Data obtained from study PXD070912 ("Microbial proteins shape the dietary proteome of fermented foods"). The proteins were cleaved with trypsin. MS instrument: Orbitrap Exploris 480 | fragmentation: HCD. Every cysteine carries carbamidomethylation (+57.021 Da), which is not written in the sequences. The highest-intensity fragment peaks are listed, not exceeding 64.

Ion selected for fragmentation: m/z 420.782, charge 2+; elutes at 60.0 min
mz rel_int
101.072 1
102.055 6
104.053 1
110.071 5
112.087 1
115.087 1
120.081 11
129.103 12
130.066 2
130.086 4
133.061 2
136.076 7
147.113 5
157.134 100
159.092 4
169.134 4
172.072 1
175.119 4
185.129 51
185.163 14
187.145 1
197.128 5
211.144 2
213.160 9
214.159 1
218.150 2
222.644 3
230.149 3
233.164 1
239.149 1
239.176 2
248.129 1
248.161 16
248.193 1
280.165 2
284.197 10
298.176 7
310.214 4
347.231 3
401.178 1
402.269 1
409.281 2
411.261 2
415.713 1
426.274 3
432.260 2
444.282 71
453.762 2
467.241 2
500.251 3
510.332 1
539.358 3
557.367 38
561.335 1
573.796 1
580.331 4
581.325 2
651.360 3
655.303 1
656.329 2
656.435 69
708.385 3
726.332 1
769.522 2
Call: ALVLPVTK
How sure: 99%
Modified residues: none
Intensity explained: 83%
Precursor neutral mass: 839.549 Da
Order not shown by the fragments: none
Identified fragments: y1-H2O = 129.103, y1-NH3 = 130.086, y1 = 147.113, a2 = 157.134, int PV-CO = 169.134, b2 = 185.129, int LV-CO = 185.163, int PV = 197.128, int LP = 211.144, int LV = 213.160, y4 2+ = 222.644, y2-H2O = 230.149, y2 = 248.161, int PVT-H2O = 280.165, b3 = 284.197, int PVT = 298.176, int VLP = 310.214, y3 = 347.231, int VLPV = 409.281, int LPVT = 411.261, y4-H2O = 426.274, y4 = 444.282, y5-H2O = 539.358, y5 = 557.367, y6 = 656.435, y7 = 769.522